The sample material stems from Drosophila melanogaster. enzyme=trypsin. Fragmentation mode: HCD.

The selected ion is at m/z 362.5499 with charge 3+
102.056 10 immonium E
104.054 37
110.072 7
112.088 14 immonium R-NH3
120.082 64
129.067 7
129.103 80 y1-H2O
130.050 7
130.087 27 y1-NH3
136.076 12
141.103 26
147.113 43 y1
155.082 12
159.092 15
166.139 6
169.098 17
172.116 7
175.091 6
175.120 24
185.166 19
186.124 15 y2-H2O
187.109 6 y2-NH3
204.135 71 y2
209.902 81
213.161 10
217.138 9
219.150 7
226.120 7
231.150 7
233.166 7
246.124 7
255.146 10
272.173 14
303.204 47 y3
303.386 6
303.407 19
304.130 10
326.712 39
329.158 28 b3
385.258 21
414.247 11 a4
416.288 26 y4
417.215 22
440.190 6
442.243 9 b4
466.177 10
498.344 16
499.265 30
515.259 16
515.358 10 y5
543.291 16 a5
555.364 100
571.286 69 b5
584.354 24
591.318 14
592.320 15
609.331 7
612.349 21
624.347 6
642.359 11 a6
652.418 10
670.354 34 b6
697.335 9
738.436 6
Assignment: GDRIEVLVGK (prob. 0.99)
PTMs: none
Share of listed intensity explained: 39%
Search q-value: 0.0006
Protein's organism: Drosophila melanogaster